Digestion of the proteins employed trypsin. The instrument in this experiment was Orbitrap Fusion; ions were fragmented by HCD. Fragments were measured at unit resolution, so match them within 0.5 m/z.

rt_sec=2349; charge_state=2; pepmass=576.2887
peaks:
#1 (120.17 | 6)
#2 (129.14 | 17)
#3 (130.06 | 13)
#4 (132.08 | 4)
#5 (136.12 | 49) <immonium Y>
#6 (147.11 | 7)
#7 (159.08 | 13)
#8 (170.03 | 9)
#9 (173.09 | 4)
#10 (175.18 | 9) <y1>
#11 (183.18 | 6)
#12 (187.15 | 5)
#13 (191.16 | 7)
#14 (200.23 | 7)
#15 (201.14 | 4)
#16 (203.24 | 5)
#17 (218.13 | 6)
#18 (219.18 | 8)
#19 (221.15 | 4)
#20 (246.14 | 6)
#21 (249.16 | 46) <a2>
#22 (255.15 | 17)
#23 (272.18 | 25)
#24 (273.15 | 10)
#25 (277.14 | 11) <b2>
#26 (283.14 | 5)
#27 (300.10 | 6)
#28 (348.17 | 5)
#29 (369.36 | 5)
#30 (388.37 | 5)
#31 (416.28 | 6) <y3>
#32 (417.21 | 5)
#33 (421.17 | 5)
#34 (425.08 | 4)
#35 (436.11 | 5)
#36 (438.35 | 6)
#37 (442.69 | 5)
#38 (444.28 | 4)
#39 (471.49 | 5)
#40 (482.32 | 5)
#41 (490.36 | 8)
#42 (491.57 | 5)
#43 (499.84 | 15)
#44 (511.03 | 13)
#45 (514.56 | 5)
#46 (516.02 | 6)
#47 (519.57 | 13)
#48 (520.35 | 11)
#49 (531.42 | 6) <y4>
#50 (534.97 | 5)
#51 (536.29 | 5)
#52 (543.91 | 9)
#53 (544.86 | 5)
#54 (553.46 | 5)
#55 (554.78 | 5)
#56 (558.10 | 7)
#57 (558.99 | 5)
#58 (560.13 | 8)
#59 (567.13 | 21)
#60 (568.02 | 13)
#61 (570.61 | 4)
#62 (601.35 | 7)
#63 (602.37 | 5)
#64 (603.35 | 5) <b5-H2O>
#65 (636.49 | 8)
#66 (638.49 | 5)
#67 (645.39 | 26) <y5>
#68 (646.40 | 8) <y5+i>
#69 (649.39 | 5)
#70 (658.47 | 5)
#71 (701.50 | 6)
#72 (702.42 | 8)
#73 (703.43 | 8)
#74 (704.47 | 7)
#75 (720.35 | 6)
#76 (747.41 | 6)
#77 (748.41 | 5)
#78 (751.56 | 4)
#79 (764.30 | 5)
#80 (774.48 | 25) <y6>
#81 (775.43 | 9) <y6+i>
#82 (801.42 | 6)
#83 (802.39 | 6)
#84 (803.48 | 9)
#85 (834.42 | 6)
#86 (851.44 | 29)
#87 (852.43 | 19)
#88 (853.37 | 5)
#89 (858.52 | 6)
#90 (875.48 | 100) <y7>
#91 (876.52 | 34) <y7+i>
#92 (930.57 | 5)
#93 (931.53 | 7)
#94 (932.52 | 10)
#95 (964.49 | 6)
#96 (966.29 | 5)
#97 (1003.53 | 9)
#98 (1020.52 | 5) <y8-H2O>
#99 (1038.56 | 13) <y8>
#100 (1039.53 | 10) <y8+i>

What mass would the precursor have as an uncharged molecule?
Applying (m/z − 1.00728) × 2 yields 1150.563 Da.

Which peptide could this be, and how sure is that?
LYTENDLQR - almost certain